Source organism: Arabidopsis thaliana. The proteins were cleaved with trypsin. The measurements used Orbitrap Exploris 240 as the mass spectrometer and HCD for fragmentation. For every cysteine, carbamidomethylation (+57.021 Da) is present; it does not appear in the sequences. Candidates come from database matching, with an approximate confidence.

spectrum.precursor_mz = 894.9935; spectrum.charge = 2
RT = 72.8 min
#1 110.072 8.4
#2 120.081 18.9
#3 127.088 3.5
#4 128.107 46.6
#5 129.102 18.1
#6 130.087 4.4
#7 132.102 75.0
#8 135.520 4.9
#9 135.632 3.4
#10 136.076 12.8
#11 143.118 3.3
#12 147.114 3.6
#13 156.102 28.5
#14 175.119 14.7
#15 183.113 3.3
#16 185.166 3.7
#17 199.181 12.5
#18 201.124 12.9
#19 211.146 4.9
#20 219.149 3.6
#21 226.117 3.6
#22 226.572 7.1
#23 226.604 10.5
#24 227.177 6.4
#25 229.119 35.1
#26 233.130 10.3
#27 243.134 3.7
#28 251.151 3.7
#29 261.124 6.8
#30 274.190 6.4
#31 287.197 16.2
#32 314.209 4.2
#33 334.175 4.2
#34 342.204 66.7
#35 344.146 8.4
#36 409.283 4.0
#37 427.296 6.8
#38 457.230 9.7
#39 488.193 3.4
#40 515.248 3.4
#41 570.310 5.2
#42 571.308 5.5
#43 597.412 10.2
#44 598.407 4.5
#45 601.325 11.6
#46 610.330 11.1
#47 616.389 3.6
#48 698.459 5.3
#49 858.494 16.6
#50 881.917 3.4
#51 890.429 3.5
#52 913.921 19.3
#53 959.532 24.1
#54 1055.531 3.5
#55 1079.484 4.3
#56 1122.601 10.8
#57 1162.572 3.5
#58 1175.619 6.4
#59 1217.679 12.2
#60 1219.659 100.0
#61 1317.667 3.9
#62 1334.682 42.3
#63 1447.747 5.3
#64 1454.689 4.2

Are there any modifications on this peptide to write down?
No, there is none to report.

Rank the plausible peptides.
LDLIDPYTCTPLIVR, very likely, 90%

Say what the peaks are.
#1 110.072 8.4 ?
#2 120.081 18.9 ?
#3 127.088 3.5 ?
#4 128.107 46.6 ?
#5 129.102 18.1 ?
#6 130.087 4.4 ?
#7 132.102 75.0 ?
#8 135.520 4.9 ?
#9 135.632 3.4 ?
#10 136.076 12.8 immonium Y
#11 143.118 3.3 ?
#12 147.114 3.6 ?
#13 156.102 28.5 ?
#14 175.119 14.7 y1
#15 183.113 3.3 ?
#16 185.166 3.7 ?
#17 199.181 12.5 int LI-CO
#18 201.124 12.9 a2
#19 211.146 4.9 int PL
#20 219.149 3.6 ?
#21 226.117 3.6 ?
#22 226.572 7.1 ?
#23 226.604 10.5 ?
#24 227.177 6.4 int LI
#25 229.119 35.1 b2
#26 233.130 10.3 int PY-CO
#27 243.134 3.7 ?
#28 251.151 3.7 ?
#29 261.124 6.8 int PY
#30 274.190 6.4 y2
#31 287.197 16.2 ?
#32 314.209 4.2 a3
#33 334.175 4.2 ?
#34 342.204 66.7 b3
#35 344.146 8.4 ?
#36 409.283 4.0 ?
#37 427.296 6.8 ?
#38 457.230 9.7 int DLID
#39 488.193 3.4 ?
#40 515.248 3.4 ?
#41 570.310 5.2 b5
#42 571.308 5.5 ?
#43 597.412 10.2 y5
#44 598.407 4.5 ?
#45 601.325 11.6 y10-H2O 2+
#46 610.330 11.1 y10 2+
#47 616.389 3.6 ?
#48 698.459 5.3 y6
#49 858.494 16.6 y7
#50 881.917 3.4 ?
#51 890.429 3.5 ?
#52 913.921 19.3 ?
#53 959.532 24.1 y8
#54 1055.531 3.5 ?
#55 1079.484 4.3 ?
#56 1122.601 10.8 y9
#57 1162.572 3.5 ?
#58 1175.619 6.4 ?
#59 1217.679 12.2 ?
#60 1219.659 100.0 y10
#61 1317.667 3.9 y11-NH3
#62 1334.682 42.3 y11
#63 1447.747 5.3 y12
#64 1454.689 4.2 ?